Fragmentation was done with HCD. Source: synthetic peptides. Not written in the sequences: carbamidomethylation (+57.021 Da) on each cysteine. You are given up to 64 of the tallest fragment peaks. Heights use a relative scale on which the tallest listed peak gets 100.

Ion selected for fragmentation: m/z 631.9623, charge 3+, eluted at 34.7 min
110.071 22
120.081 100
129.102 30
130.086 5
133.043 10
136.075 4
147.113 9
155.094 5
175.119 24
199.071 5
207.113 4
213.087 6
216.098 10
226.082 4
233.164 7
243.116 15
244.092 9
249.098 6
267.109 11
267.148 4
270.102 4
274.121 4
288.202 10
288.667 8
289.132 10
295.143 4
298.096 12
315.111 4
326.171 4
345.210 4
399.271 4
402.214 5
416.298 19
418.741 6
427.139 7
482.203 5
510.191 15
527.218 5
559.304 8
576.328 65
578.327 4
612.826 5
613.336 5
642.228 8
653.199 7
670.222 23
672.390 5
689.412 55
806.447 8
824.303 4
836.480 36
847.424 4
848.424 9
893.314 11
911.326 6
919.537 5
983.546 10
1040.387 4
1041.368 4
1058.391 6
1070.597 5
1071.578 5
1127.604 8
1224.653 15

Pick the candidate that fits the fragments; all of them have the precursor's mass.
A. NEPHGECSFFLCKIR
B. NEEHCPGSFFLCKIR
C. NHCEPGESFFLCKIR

B.

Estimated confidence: 0.99
Fragment annotation:
- 110.07: H immonium
- 120.08: F immonium
- 133.04: C(cam) immonium
- 175.12: y(1)
- 216.10: a(2)
- 226.08: b(2)-H2O
- 244.09: b(2)
- 249.10: internal EH-H2O
- 267.11: internal EH
- 267.15: internal FF-CO
- 270.10: internal HC-CO
- 274.12: internal LC
- 288.20: y(2)
- 288.67: y(4)^2
- 289.13: internal CK
- 295.14: internal FF
- 298.10: internal HC
- 315.11: internal CPG
- 345.21: y(5)^2
- 399.27: y(3)-NH3
- 402.21: internal LCK
- 416.30: y(3)
- 418.74: y(6)^2
- 427.14: internal EHC
- 510.19: b(4)
- 559.30: y(4)-NH3
- 576.33: y(4)
- 612.83: y(10)^2
- 642.23: a(5)
- 653.20: b(5)-NH3
- 670.22: b(5)
- 672.39: y(5)-NH3
- 689.41: y(5)
- 824.30: b(7)
- 836.48: y(6)
- 893.31: b(8)-H2O
- 911.33: b(8)
- 983.55: y(7)
- 1040.39: b(9)-H2O
- 1041.37: b(9)-NH3
- 1058.39: b(9)
- 1127.60: y(9)
- 1224.65: y(10)